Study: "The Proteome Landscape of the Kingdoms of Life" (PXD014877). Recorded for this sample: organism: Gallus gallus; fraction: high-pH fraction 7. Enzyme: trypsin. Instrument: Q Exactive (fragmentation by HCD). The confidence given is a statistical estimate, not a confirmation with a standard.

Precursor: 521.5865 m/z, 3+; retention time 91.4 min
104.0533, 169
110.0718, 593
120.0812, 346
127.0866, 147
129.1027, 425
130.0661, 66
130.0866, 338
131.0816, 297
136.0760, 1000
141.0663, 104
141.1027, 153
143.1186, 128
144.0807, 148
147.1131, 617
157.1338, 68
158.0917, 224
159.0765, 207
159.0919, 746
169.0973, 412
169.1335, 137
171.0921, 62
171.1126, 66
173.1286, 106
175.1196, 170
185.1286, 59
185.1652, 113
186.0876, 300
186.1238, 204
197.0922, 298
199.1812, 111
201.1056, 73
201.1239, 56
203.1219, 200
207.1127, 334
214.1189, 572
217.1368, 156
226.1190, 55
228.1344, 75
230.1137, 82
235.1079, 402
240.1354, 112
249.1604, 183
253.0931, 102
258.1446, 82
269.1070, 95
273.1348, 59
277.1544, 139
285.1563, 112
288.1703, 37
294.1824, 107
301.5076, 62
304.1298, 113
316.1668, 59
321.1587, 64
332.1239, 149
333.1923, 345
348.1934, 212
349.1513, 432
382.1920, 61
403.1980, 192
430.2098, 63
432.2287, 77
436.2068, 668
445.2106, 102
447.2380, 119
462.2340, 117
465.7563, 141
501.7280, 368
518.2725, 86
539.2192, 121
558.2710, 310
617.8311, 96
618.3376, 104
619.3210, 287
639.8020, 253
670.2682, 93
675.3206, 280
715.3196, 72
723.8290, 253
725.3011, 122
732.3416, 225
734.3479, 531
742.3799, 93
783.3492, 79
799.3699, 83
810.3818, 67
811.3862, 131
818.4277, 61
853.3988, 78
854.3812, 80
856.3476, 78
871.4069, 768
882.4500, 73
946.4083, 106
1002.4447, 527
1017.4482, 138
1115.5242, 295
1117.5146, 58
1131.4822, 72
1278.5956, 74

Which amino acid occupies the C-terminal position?
Lysine [K].

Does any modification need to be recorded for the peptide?
No, none.

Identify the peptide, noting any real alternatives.
VNAYLMHDTANWK (firm)

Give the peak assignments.
immonium Y (136.0760), y7 (871.4069), immonium W (159.0919), y7(2+) (436.2068), y1 (147.1131), immonium H (110.0718), b2 (214.1189), y6 (734.3479), y8 (1002.4447), int NAY (349.1513), y1-H2O (129.1027), int AY (235.1079), y8(2+) (501.7280), y2 (333.1923), y1-NH3 (130.0866), int AY-CO (207.1127), y9(2+) (558.2710), int NA (186.0876), b2-NH3 (197.0922), y9 (1115.5242), y5 (619.3210), y11(2+) (675.3206), y10(2+) (639.8020), y12-NH3(2+) (723.8290), y12(2+) (732.3416), int NA-CO (158.0917), int AYL (348.1934), a2 (186.1238), int YL-CO (249.1604), immonium M (104.0533), int YL (277.1544), b7-H2O (811.3862), y3 (447.2380), int NAYL (462.2340), b3 (285.1563), int HD (253.0931), int MH (269.1070), y4 (518.2725), y7-NH3 (854.3812), y7-H2O (853.3988), y10 (1278.5956), b4-H2O (430.2098), int LMH (382.1920), y2-NH3 (316.1668)

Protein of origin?
Non-lysosomal glucosylceramidase (GBA2, A0A8V0Y789, Gallus gallus), residues 549 to 561.

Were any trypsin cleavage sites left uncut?
No site was missed.

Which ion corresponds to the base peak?
m/z 136.0760 is due to immonium Y, that is, the immonium ion of tyrosine.

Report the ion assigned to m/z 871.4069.
The peak at m/z 871.4069 comes from y7, that is, the last 7 residues (HDTANWK), charge 1+.